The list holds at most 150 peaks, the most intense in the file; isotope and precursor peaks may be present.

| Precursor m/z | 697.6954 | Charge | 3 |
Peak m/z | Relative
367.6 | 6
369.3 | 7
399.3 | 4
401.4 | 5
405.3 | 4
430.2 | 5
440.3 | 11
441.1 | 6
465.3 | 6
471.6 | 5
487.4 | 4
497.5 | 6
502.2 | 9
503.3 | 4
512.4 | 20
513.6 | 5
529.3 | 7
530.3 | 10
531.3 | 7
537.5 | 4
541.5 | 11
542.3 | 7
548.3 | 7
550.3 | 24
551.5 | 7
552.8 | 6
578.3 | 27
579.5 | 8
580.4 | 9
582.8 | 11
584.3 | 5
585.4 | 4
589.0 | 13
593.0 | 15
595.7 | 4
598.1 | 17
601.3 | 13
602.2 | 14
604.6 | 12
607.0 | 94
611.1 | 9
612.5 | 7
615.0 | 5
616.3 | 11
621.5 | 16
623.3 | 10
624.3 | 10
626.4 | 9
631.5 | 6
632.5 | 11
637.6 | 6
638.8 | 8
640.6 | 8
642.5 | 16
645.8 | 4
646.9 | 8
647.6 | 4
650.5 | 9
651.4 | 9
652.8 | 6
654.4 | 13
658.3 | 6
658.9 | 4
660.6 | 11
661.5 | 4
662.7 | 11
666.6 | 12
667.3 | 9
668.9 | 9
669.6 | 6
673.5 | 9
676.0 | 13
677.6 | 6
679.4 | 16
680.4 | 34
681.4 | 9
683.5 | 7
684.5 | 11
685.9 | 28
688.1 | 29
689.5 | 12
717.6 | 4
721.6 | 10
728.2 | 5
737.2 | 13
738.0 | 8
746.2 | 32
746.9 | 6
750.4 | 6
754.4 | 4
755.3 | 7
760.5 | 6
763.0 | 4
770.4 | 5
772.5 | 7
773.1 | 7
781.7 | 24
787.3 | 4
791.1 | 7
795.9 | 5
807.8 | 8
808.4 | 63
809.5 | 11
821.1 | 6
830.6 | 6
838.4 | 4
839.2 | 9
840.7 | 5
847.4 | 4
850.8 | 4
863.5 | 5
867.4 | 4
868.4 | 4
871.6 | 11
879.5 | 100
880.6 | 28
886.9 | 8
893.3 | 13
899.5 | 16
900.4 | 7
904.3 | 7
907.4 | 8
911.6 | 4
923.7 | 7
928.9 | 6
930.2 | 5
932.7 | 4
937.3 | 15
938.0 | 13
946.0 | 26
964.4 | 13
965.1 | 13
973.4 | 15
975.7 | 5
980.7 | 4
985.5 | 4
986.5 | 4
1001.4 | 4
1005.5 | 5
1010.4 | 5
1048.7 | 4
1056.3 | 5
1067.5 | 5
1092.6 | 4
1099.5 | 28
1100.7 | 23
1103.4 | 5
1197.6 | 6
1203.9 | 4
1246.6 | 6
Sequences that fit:
1. SITDLAGNVNNIASADQIFK (very high, 99%)
Modified residues: none
Chemical formula: C90H147N25O32
Precursor error: -0.0 ppm
Intensity explained: 37%
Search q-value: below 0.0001
Neutral mass: 2090.064 Da
Explained peaks: y(5) 650.5 | y(7) 808.4 | y(8) 879.5 | y(11)++ 611.1 | y(12)++ 660.6 | y(14)++ 746.2 | y(15)++ 781.7 | y(18)++ 946.0 | b(5) 530.3 | b(6) 601.3 | b(7) 658.3 | b(9) 871.6 | b(10) 985.5 | b(11) 1099.5 | b(11)++ 550.3 | b(12)++ 607.0 | b(13)++ 642.5 | b(14)++ 685.9 | b(18)++ 899.5 | b(15)++ or y(6) 721.6 | y(7) isotope 809.5 | y(8) isotope 880.6 | b(11) isotope 1100.7

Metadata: Species listed for the study: Bathymodiolus thermophilus and Bathymodiolus azoricus. Sample details: material: gill tissue. The protein sample was treated with trypsin for digestion. Fragments were measured at unit resolution, so match them within 0.5 m/z.